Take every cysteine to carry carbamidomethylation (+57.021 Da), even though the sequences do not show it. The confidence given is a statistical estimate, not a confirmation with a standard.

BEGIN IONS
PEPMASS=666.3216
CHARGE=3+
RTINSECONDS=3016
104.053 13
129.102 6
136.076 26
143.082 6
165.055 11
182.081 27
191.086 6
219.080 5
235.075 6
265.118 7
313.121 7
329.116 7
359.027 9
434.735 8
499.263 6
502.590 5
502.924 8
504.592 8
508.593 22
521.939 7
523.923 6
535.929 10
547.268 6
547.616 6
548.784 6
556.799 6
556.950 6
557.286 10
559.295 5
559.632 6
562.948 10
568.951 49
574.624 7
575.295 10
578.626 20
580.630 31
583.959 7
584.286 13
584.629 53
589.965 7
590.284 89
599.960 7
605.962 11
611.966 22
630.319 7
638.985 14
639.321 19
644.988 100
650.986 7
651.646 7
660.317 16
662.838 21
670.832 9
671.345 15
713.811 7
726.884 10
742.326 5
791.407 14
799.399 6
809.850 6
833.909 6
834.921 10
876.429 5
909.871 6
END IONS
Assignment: LDERTPRLMPDKESM(+15.99)Y
P(correct): 0.90
Elemental formula: C84H137N23O29S2
Calculated monoisotopic mass: 1995.9394 Da
Explained intensity: 40%
Protein: Ganglioside-induced differentiation-associated protein 1 (GDAP1, Q8TB36)
Neutral mass: 1995.943 Da
Order not fixed by the main ion series: L1-D2, R4-R7, L8-M9, P10-D11
Fragment annotation: imm(M) (104.053), imm(Y) (136.076), y1 (182.081), y2-CH4SO (265.118), y2 (329.116), b7++ (434.735), y13+++ (547.268), b9++ (556.799), y14+++ (590.284), precursor-CH4SO+++ (644.988), precursor-H2O+++ (660.317), b11++ (662.838), b12++ (726.884), b13++ (791.407), b14++ (834.921)

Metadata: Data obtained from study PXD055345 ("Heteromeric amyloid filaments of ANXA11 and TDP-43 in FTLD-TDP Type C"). The sample under study is from Homo sapiens. For digestion, chymotrypsin was used. Recorded with HCD fragmentation (instrument: Q Exactive Plus).